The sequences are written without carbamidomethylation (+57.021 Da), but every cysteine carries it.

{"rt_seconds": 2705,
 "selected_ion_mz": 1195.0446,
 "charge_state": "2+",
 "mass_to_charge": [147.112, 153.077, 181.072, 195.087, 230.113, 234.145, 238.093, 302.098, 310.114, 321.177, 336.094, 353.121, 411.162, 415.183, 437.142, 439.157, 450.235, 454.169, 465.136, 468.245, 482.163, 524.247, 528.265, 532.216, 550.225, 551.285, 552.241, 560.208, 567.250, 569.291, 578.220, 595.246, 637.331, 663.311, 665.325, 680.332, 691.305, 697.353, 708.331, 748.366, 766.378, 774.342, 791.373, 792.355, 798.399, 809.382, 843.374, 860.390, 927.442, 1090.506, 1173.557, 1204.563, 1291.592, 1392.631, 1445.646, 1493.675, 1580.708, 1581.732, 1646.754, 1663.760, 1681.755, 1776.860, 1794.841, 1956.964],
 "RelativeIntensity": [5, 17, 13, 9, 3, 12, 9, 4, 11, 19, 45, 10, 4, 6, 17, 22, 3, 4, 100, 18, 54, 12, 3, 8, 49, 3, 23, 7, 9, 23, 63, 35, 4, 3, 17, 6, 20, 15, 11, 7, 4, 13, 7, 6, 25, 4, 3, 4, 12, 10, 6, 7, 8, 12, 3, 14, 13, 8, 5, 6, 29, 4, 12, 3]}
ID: [Carbamyl]-HGDEIITSTTSNYETQTFSSK
Chance of being right: 99%
Molecular formula: C100H153N27O41; Organism: Homo sapiens; Precursor neutral mass: 2388.075 Da; Order not shown by the fragments: S11-N12
Interpreted peaks:
147.112  y1
153.077  a1
181.072  b1
230.113  int. TQ
234.145  y2
238.093  b2
302.098  int. GDE
321.177  y3
353.121  b3
415.183  int. GDEI
450.235  y4-H2O
454.169  a4
468.245  y4
482.163  b4
551.285  y5-H2O
567.250  a5
569.291  y5
595.246  b5
680.332  y6-NH3
697.353  y6
708.331  b6
791.373  b7-H2O
798.399  y7
809.382  b7
927.442  y8
1090.506  y9
1291.592  y11
1392.631  y12
1493.675  y13
1580.708  y14
1681.755  y15
1794.841  y16

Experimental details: The sample was sourced from Homo sapiens. Sample details: clinical group: histologically normal; time: adult; material: monocytes; extract: basic reversed-phase peptide fractionation; method: basic reversed-phase fractionation, LTQ Orbitrap Elite; fraction: 20. Peptides were generated by digestion with trypsin. Fragmentation was carried out by HCD.